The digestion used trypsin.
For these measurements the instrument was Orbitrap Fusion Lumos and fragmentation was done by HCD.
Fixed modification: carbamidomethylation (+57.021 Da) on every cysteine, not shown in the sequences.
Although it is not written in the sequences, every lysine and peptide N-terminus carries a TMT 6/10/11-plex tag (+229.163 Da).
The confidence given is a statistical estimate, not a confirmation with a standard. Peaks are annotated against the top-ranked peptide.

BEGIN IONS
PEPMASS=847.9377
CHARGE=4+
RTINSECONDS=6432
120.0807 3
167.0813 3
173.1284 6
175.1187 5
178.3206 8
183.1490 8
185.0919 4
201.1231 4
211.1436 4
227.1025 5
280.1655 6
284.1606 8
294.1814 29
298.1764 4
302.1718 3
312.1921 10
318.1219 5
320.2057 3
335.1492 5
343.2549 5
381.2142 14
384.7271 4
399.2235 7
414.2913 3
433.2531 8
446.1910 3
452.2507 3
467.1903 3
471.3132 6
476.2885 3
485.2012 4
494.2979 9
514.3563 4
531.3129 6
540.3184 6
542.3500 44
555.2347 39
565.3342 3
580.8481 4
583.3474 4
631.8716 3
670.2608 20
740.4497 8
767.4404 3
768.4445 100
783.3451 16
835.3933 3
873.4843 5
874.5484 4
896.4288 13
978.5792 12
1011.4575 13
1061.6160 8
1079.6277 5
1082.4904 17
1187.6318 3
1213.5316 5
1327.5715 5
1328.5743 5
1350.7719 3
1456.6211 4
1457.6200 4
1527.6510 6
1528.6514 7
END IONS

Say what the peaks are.
PS-H2O internal at 167.0813, TV-CO internal at 173.1284, y1 at 175.1187, PL-CO internal at 183.1490, PS internal at 185.0919, TV internal at 201.1231, PL internal at 211.1436, PE internal at 227.1025, PSL-H2O internal at 280.1655, TVT-H2O internal at 284.1606, PLT-H2O internal at 294.1814, PSL internal at 298.1764, TVT internal at 302.1718, PLT internal at 312.1921, y2-NH3 at 318.1219, y2 at 335.1492, b1 at 343.2549, PSLT internal at 399.2235, b2 at 414.2913, b3 at 471.3132, a4 at 514.3563, b4 at 542.3500, y4 at 555.2347, PLTVTA internal at 583.3474, y5 at 670.2608, a6 at 740.4497, b6 at 768.4445, y6 at 783.3451, y7 at 896.4288, b8 at 978.5792, y8 at 1011.4575, b9-H2O at 1061.6160, b9 at 1079.6277, y9 at 1082.4904, y10 at 1213.5316, y11 at 1327.5715, y11 isotope at 1328.5743, b12 at 1350.7719, y12 at 1456.6211, y12 isotope at 1457.6200, y13 at 1527.6510, y13 isotope at 1528.6514

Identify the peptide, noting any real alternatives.
  IAGAPEPLTVTAPSLTIAENMADLIDGYCR: almost certain, 99%

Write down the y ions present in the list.
y1, y2, y4, y5, y6, y7, y8, y9, y10, y11, y12 and y13.